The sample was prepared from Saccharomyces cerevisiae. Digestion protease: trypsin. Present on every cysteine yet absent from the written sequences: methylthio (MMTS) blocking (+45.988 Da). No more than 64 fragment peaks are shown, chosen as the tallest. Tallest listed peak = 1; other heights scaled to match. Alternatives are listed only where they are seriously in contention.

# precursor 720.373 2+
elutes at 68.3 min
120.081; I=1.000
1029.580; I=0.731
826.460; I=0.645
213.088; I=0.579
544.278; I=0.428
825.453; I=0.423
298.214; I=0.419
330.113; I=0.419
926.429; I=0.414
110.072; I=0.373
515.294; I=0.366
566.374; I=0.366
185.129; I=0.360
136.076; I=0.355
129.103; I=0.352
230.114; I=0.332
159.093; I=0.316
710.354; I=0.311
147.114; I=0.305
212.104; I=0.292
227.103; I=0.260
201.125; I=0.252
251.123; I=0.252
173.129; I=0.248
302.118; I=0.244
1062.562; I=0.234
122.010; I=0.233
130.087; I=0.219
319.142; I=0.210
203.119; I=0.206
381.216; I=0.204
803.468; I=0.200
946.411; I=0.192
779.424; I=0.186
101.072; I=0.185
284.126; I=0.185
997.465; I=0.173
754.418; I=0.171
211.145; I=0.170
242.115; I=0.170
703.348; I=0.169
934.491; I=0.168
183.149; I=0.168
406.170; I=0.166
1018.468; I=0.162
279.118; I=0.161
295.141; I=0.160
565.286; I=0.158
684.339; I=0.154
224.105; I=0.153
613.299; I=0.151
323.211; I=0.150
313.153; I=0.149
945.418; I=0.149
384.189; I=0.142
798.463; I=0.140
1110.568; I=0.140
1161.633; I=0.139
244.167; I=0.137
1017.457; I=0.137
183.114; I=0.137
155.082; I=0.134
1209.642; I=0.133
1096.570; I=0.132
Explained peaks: y1 +K at 147.114, y9 at 803.468, y10 +M at 934.491, y12 +GA at 1062.562, y13 +V at 1161.633, b2 +FM at 279.118, y1-H2O at 129.103, y1-NH3 at 130.087, y2-NH3 at 201.125, a2 at 251.123, F immonium at 120.081
Top hit: FMVGAMGLLSSAGAK 80%
Neutral mass: 1438.731 Da